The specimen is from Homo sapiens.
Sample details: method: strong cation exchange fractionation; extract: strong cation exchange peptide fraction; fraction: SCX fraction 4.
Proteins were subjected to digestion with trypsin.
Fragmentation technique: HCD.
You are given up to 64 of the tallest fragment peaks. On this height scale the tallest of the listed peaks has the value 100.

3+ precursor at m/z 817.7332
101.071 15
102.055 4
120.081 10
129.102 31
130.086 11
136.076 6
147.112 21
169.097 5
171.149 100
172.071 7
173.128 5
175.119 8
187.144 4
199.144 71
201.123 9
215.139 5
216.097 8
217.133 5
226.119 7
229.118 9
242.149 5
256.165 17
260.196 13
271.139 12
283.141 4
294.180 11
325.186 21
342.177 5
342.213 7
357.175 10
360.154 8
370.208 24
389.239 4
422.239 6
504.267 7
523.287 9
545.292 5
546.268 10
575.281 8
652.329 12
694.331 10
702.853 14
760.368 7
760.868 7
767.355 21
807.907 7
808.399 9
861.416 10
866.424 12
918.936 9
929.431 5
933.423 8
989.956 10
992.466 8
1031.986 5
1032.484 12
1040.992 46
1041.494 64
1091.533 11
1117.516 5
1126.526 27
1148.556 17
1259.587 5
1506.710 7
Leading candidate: VVGNPFDSKTEQGPQVDETQFK as its M+1 isotope
Posterior probability: 90%
Mods: none | Formula: C107H164N28O38 | Monoisotopic mass: 2449.1761 Da | Backbone bonds with an ion: 16 of 21 | Observed mass: 2450.178 Da (M+1 peak)
Marked peaks: 171.149 a2; 199.144 b2; 1041.494 y18^2+ 13C; 1040.992 y18^2+; 129.102 y1-H2O; 1126.526 y20^2+; 370.208 b4; 325.186 PQV internal; 147.112 y1; 767.355 y6; 1148.556 y10; 256.165 b3; 101.071 imm. Q; 271.139 VGN internal; 652.329 y5; 1032.484 y18-NH3^2+; 866.424 y7; 1091.533 y9; 294.180 y2; 130.086 y1-NH3; 694.331 y12-H2O^2+; 120.081 imm. F; 546.268 y9^2+; 861.416 y15^2+; 523.287 y4; 918.936 y16^2+; 992.466 y17^2+; 360.154 PFD internal; 575.281 PFDSK internal; 342.213 a4; 172.071 GN internal; 1506.710 y13; 226.119 PQ internal; 422.239 y3; 1259.587 y11-NH3; 1031.986 y18-H2O^2+; 1117.516 y20-H2O^2+; 102.055 imm. E; 283.141 QGP internal